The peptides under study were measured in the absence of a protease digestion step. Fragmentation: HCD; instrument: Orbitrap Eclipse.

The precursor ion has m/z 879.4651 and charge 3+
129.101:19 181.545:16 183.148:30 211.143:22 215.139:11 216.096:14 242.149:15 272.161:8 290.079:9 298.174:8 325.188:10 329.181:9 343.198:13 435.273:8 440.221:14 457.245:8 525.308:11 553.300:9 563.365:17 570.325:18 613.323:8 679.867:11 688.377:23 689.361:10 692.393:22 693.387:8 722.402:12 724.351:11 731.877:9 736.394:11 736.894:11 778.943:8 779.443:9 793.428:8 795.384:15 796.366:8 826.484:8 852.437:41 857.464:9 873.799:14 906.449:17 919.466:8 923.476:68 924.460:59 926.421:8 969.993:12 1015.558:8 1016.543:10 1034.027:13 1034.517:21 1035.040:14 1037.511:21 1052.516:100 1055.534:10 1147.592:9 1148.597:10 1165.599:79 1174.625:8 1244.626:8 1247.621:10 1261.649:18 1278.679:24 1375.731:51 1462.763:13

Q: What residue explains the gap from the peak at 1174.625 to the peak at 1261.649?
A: With a residue mass of 87.032, serine (S) matches the gap of 87.024.

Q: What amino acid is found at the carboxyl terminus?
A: Residue: lysine (K).

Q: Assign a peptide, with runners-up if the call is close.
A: AGITNLKKC[+57.0215]STSPLLEAC[+57.0215]EFLRK
Chance of being right: 99%

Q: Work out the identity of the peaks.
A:
- y4, 563.365
- y6 +C[+57.0215]E, 852.437
- y7 +A, 923.476
- y8 +E, 1052.516
- y9 +L, 1165.599
- y10 +L, 1278.679
- y11 +P, 1375.731
- y11++, 688.377
- y12 +S, 1462.763
- y12++, 731.877
- y16++, 969.993
- y17++ +K, 1034.027
- y19++ +NL, 1147.592
- b3 +AGI, 242.149
- b4 +T, 343.198
- b5 +N, 457.245
- b6 +L, 570.325
- b11, 1174.625
- b12 +S, 1261.649
- b13++ +P, 679.867
- b14++ +L, 736.394
- b16++ +LE, 857.464
- b19++ +AC[+57.0215]E, 1037.511
- y1-H2O, 129.101
- y7-NH3, 906.449
- y8-H2O, 1034.517
- y9-NH3, 1148.597
- b4-H2O, 325.188
- b5-NH3, 440.221
- b6-NH3, 553.300
- b12-NH3, 1244.626
- precursor-NH3+++, 873.799
- PL-CO internal, 183.148
- PL internal, 211.143
- IT internal, 215.139
- TN internal, 216.096
- GIT internal, 272.161
- C[+57.0215]E internal, 290.079
- SPL internal, 298.174
- ITN internal, 329.181
- b14++ isotope, 736.894

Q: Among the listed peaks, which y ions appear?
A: y4, y6, y7, y8, y9, y10, y11, y12, y16, y17 and y19.

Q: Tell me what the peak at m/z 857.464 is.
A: m/z 857.464, ion b16++, the first 16 residues (AGITNLKKCSTSPLLE), charge 2+.

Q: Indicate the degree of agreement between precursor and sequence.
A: The theoretical value, m/z 879.4681, yields a relative error of -3.5 ppm.